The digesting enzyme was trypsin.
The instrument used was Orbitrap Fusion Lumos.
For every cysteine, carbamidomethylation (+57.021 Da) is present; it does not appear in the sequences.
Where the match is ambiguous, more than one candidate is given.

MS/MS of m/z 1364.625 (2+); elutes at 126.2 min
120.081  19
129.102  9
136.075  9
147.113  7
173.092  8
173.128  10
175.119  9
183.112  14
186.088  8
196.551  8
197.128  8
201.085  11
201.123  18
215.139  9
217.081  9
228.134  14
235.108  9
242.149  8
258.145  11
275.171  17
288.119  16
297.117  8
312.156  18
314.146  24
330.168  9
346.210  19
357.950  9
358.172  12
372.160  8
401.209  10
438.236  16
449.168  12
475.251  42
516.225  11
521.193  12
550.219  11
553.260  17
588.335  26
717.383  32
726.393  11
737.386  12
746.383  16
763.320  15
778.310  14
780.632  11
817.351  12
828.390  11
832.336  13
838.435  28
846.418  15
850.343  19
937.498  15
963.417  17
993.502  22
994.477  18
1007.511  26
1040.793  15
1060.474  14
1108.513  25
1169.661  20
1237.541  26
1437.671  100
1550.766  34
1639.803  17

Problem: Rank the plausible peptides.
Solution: LSEADFDDDGLISIEDFEEIEAQK
Confidence: very strong, 99%

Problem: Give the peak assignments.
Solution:
ion	m/z
imm F	120.081
y1-H2O	129.102
y1	147.113
internal EA-CO	173.092
a2	173.128
b2-H2O	183.112
internal EA	201.085
b2	201.123
internal SE	217.081
y2-NH3	258.145
y2	275.171
internal SEA	288.119
b3-H2O	312.156
b3	330.168
y3	346.210
b4	401.209
internal ADFD	449.168
y4	475.251
b5	516.225
y5	588.335
y6	717.383
y7	846.418
y8	993.502
y9	1108.513
y10	1237.541
y12	1437.671
y13	1550.766

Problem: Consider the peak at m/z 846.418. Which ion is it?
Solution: The peak at m/z 846.418 belongs to y7, i.e. the last 7 residues (EEIEAQK), charge 1+.

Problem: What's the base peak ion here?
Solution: The ion observed at m/z 1437.671 is y12. It represents the last 12 residues (SIEDFEEIEAQK), charge 1+.